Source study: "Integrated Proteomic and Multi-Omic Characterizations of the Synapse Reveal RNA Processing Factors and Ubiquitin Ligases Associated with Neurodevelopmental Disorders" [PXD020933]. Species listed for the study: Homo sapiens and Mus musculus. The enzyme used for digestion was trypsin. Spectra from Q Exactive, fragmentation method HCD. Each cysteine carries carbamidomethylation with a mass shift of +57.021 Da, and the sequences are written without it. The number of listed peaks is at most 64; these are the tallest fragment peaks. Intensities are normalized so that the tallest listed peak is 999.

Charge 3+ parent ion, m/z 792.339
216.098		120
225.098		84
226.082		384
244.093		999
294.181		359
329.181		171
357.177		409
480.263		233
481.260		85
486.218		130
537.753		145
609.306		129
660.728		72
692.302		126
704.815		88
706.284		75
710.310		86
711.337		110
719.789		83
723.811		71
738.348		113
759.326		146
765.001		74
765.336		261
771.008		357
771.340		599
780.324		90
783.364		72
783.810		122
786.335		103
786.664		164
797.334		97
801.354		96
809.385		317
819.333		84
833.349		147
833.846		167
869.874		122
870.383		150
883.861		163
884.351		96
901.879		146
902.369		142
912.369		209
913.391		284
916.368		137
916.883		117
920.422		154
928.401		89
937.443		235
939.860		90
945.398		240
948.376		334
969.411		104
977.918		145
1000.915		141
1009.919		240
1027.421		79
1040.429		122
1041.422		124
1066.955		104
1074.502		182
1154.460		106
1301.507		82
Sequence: [+27.9949]-SQLESHSDQNM[+15.9949]HQAEEWFK
Estimated probability: 0.90
Chemical formula: C100H143N29O37S; Calculated monoisotopic mass: 2373.9920 Da; Bond coverage: 16 of 18; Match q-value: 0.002; Protein match: Neurofilament medium polypeptide (NEFM, P07197); Protein positions: 275-293; Observed mass: 2373.995 Da; Order not fixed by the main ion series: S1-Q2, F18-K19
Fragment matches: 216.098 -> a2; 225.098 -> int SH; 226.082 -> b2-H2O; 244.093 -> b2; 294.181 -> y2; 329.181 -> a3; 357.177 -> b3; 480.263 -> y3; 486.218 -> b4; 537.753 -> y8++; 609.306 -> y4; 692.302 -> b6-H2O; 710.310 -> b6; 719.789 -> b12++; 723.811 -> y11-NH3++; 738.348 -> y5; 771.008 -> parent-CH4SO+++; 771.340 -> parent-CH4SO+++ isotope; 780.324 -> b7-NH3; 783.810 -> b13++; 786.335 -> parent-H2O+++; 786.664 -> parent-NH3+++; 797.334 -> b7; 801.354 -> y13-CH4SO++; 809.385 -> y6; 819.333 -> b14++; 833.349 -> y13++; 833.846 -> y13++ isotope; 883.861 -> b15++; 901.879 -> y14++; 912.369 -> b8; 920.422 -> y7-NH3; 937.443 -> y7; 939.860 -> b16-NH3++; 945.398 -> y15++; 948.376 -> b16++; 977.918 -> y16-CH4SO++; 1000.915 -> y16-H2O++; 1009.919 -> y16++; 1040.429 -> b9; 1041.422 -> b17++; 1074.502 -> y8; 1154.460 -> b10; 1301.507 -> b11